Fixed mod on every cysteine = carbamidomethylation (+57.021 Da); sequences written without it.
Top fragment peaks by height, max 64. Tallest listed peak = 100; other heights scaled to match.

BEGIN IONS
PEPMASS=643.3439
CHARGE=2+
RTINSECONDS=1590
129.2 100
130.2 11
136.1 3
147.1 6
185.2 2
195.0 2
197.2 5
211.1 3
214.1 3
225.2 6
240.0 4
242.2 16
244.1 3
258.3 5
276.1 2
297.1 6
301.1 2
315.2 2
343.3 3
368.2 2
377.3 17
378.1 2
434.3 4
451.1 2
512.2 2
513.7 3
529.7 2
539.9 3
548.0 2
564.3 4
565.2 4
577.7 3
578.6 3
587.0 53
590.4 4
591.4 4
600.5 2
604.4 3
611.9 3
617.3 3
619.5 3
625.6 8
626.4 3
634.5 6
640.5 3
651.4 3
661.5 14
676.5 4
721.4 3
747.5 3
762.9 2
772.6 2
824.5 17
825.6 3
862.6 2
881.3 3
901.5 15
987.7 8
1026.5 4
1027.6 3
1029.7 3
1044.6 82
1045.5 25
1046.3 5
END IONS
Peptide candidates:
#1 LKGYYGNITEK 99%
Formula: C59H92N14O18; Calculated monoisotopic mass: 1284.6714 Da; Intensity explained: 71%; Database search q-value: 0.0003; Source protein: Small ribosomal subunit protein uS4 (rpsD, A9W966); Species: Methylorubrum extorquens; Measured neutral mass: 1284.673 Da; Residues whose order the peaks leave open: N7-I8
Identified fragments:
mz,ion
147.1,y1
276.1,y2
377.3,y3
604.4,y5
661.5,y6
824.5,y7
987.7,y8
1044.6,y9
587.0,y10++
242.2,b2
625.6,b5
129.2,y1-H2O
258.3,y2-H2O
1026.5,y9-H2O
225.2,b2-NH3
434.3,a4
136.1,immonium Y
378.1,y3 isotope
626.4,b5 isotope
825.6,y7 isotope
1045.5,y9 isotope

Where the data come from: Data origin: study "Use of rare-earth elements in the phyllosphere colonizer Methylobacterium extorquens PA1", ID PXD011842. organism=Methylorubrum extorquens PA1. Recorded for this sample: strain: PA1; material: bacterial cells. Protease used: trypsin. How were the spectra acquired? On Orbitrap Fusion, using HCD. Fragment m/z values are accurate only to about 0.5.